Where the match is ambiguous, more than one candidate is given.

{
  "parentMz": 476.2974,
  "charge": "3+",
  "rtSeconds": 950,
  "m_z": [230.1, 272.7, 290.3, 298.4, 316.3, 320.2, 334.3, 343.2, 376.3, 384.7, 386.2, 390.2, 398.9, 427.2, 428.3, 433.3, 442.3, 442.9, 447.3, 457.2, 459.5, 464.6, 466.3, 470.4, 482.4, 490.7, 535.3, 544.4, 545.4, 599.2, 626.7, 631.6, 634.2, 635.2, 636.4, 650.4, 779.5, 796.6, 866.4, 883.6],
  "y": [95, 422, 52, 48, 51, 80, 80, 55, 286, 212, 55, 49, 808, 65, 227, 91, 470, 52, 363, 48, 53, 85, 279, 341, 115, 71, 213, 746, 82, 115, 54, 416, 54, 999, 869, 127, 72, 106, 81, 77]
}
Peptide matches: {"[+229.1629]-RLPAESPAK[+229.1629]": "confident, 99%"}
Modifications: a TMT 6/10/11-plex tag on the N-terminus and a TMT 6/10/11-plex tag on K9 | Chemical formula: C58[13C]8H113N15[15N]2O17 | Theoretical neutral mass: 1425.8709 Da | Error: -0.4 ppm | Share of listed intensity explained: 53% | Cleavages seen: 7 of 8 | Source protein: Endoribonuclease Dicer (Dicer1, Q8R418) | Residues: 1155-1163 | Residues whose order the peaks leave open: P3-A4
Marked peaks:
272.7: y3 2+
316.3: y4 2+
334.3: b4 2+
376.3: y1
386.2: b1
398.9: b5 2+
433.3: b6-H2O 2+
442.3: b6 2+
447.3: y2
464.6: y7 2+
470.4: precursor-H2O 3+
544.4: y3
545.4: y3 isotope
631.6: y4
779.5: b5-NH3
796.6: b5
883.6: b6

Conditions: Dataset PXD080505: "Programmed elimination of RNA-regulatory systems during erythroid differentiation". The study covers Homo sapiens and Mus musculus. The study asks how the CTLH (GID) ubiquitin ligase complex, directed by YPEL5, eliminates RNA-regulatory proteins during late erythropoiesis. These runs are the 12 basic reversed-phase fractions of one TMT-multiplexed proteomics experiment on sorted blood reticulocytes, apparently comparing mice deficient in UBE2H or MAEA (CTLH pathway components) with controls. Experimental condition: material: sorted blood reticulocytes; method: TMT multiplexed, SPS-MS3 with FAIMS; fraction: BPRP fraction 07. Digestion of the proteins employed trypsin. The data were collected using CID fragmentation. Fragments were measured at unit resolution, so match them within 0.5 m/z.